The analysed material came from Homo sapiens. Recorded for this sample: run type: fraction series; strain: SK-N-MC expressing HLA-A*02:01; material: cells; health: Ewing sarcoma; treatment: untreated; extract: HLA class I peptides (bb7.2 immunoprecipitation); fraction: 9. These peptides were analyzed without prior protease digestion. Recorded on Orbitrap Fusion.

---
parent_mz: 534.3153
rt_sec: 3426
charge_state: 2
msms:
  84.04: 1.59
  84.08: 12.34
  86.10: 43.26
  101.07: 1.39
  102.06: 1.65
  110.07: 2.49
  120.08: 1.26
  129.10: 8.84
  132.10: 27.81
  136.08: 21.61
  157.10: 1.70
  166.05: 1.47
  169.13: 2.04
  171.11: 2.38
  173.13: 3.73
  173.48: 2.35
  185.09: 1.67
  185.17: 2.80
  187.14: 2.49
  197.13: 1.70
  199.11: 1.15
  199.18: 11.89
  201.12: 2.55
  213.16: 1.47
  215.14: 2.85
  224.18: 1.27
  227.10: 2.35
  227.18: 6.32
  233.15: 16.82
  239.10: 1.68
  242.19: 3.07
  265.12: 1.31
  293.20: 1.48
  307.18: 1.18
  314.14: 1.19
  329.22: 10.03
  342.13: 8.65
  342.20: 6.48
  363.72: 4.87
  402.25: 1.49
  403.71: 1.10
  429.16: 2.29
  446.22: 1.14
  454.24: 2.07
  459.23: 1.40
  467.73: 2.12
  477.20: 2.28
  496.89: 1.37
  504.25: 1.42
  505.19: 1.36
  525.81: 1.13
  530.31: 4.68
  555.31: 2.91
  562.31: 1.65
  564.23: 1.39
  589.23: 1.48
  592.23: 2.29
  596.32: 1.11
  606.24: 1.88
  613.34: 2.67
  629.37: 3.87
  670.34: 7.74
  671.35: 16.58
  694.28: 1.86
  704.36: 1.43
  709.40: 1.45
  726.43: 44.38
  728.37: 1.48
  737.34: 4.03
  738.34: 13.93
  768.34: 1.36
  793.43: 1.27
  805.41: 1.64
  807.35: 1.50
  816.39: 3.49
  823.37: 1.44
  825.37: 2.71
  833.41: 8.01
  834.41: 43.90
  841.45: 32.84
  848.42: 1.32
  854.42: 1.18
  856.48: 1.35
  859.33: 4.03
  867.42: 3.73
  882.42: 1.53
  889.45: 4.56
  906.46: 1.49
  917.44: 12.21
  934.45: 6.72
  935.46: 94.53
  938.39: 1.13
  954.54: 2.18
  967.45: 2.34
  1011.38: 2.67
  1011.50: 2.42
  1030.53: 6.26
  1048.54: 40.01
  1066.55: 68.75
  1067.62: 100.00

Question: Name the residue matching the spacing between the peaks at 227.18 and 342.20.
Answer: The spacing of 115.02 matches aspartate (D), whose residue mass is 115.03.

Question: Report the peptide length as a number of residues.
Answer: The peptide is 9 residues long.

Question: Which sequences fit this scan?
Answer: LLDPVQRNL - 99%

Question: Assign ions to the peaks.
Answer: y1 = 132.10; y3 = 402.25; y4 = 530.31; y5 = 629.37; y6 = 726.43; y6++ = 363.72; y7 = 841.45; y8 = 954.54; b2 = 227.18; b3 = 342.20; y6-NH3 = 709.40; a2 = 199.18; p-NH3++ = 525.81; p = 1067.62; imm Q-NH3 = 84.04; imm L/I = 86.10; imm Q = 101.07

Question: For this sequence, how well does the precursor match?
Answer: The error is +2.4 ppm relative to the theoretical m/z of 534.3140.

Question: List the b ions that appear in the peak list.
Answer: b2 and b3.

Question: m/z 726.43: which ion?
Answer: Ion: y6. m/z: 726.43. Corresponds to the last 6 residues (PVQRNL), charge 1+.